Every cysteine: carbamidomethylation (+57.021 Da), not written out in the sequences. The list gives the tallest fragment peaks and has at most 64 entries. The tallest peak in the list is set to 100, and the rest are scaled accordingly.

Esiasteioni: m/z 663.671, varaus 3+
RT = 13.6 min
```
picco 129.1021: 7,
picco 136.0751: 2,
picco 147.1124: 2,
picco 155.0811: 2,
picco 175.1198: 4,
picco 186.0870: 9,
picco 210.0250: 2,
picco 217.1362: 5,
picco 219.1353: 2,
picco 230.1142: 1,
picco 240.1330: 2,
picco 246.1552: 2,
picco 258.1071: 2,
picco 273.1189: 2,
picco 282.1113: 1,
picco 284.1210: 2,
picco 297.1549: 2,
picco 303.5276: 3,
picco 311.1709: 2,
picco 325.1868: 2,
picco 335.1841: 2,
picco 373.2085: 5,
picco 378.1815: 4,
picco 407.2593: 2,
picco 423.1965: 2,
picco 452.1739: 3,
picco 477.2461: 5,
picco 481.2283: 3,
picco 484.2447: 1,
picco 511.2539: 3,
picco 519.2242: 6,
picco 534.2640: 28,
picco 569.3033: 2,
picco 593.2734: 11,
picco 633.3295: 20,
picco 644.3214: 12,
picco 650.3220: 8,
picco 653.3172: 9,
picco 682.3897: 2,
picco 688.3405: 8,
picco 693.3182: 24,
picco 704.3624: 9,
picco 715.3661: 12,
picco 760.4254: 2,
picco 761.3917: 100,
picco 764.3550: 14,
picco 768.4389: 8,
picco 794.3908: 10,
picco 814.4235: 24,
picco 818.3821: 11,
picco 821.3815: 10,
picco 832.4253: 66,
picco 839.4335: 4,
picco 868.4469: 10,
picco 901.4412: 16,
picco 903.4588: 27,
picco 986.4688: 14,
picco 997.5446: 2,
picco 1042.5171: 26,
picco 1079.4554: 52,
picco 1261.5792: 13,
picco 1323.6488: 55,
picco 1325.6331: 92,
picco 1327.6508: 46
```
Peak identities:
y1: 175.1198
y2: 246.1552
y5: 534.2640
y6: 633.3295
y7: 704.3624
y8: 761.3917
y9: 832.4253
y10: 903.4588
b6: 644.3214
b7: 715.3661
b8: 814.4235
y15-H2O: 1327.6508
b3-H2O: 311.1709
int GQ: 186.0870
int SGQ: 273.1189
Proposed peptides:
1. AKESVEAVSGQAAGAVNSSAR [near certain]
Modified residues: none | Formula: C80H137N27O32 | Matched intensity: 43% | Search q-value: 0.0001 | Source protein: Uncharacterized protein (CHLRE_06g263250v5, A0A2K3DMT2) | Position in protein: 55-75 | Organism: Chlamydomonas reinhardtii | Neutral mass: 1987.991 Da | Residues the ladder does not order: A1-E6, S9-Q11, N17-S19

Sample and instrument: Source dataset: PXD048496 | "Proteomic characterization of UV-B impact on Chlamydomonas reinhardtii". The specimen is from Chlamydomonas reinhardtii. Sample conditions: material: cells, membrane-enriched pellet; treatment: control (UV-B blocked); time: 16 h; medium: High Salt Medium. Protein cleavage by trypsin. Mass spectrometer: Q Exactive HF.